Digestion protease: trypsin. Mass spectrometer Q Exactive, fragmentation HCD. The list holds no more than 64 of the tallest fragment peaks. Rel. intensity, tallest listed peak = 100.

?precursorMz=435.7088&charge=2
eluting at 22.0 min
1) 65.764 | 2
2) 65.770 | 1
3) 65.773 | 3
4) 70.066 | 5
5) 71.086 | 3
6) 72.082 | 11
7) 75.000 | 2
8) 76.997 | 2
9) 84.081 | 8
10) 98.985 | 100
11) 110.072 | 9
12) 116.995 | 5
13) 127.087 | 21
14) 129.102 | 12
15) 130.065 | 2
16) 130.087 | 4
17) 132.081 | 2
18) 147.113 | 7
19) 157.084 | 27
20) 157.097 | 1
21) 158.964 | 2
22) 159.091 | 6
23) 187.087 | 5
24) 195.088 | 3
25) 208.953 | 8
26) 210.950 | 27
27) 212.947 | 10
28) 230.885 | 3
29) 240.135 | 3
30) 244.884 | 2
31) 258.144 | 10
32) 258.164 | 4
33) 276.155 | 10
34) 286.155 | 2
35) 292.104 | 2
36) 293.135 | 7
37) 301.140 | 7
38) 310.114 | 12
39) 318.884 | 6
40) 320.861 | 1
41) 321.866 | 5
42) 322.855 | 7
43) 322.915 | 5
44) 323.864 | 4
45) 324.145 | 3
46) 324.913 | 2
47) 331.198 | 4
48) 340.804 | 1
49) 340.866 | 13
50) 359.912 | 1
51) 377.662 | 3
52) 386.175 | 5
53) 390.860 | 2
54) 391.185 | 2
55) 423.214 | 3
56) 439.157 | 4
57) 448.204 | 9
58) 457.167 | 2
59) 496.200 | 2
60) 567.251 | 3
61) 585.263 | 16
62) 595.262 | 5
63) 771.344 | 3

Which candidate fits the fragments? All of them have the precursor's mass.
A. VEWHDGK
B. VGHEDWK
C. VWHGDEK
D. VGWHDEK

Answer: C
Compare the matched b and y ions: 3 for A, 4 for B, 11 for C and 7 for D.

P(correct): 99%
Assigned peaks: Imm-V at 72.082, Imm-K-NH3 at 84.081, Imm-H at 110.072, y(1)-H2O at 129.102, y(1)-NH3 at 130.087, y(1) at 147.113, Imm-W at 159.091, y(2)-H2O at 258.144, a(2) at 258.164, y(2) at 276.155, b(2) at 286.155, y(5) 2+ at 293.135, internal-HGD at 310.114, y(6)-NH3 2+ at 377.662, y(6) 2+ at 386.175, y(3) at 391.185, b(3) at 423.214, internal-HGDE at 439.157, y(4) at 448.204, y(5)-H2O at 567.251, y(5) at 585.263, b(5) at 595.262, y(6) at 771.344